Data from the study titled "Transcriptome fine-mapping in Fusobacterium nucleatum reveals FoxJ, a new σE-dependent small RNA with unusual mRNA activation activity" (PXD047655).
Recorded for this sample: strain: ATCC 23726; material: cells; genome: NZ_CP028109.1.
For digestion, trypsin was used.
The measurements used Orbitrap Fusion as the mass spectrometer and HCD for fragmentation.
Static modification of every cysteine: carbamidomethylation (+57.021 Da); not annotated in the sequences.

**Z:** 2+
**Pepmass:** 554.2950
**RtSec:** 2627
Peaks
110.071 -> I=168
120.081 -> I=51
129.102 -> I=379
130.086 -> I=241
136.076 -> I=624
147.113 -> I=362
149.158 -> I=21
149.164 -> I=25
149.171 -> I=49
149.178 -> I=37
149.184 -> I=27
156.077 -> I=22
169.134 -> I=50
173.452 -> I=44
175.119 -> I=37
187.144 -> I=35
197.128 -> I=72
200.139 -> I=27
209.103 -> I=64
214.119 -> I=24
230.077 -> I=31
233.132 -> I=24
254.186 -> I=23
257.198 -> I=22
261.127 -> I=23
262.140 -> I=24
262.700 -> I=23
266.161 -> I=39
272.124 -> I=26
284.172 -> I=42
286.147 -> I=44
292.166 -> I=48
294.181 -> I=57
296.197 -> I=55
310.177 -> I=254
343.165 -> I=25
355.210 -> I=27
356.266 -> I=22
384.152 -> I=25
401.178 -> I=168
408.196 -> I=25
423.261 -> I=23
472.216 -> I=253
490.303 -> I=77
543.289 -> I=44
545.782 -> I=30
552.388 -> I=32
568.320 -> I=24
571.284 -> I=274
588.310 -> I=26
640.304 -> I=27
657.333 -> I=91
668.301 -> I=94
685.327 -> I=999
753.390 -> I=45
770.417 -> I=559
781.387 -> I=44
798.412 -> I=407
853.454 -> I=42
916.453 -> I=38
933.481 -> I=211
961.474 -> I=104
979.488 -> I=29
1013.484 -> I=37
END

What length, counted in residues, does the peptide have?
9 residues long.

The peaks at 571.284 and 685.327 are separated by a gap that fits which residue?
The gap amounts to 114.043; the matching residue is asparagine (N) at residue mass 114.043.

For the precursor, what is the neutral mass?
The expression (m/z − 1.00728) × 2 evaluates to 1106.575 Da.

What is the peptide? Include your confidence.
REDAVNLYK [0.99]

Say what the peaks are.
b6+ (685.327), immonium Y (136.076), a7+ (770.417), b7+ (798.412), y1-H2O+ (129.102), y1+ (147.113), b5+ (571.284), y2+ (310.177), b4+ (472.216), y1-NH3+ (130.086), a8+ (933.481), b3+ (401.178), b8+ (961.474), b6-NH3+ (668.301), a6+ (657.333), y2-H2O+ (292.166), a5+ (543.289), b7-NH3+ (781.387), prec-NH3++ (545.782), b6++ (343.165), b3-NH3+ (384.152), int VN (214.119), y3+ (423.261)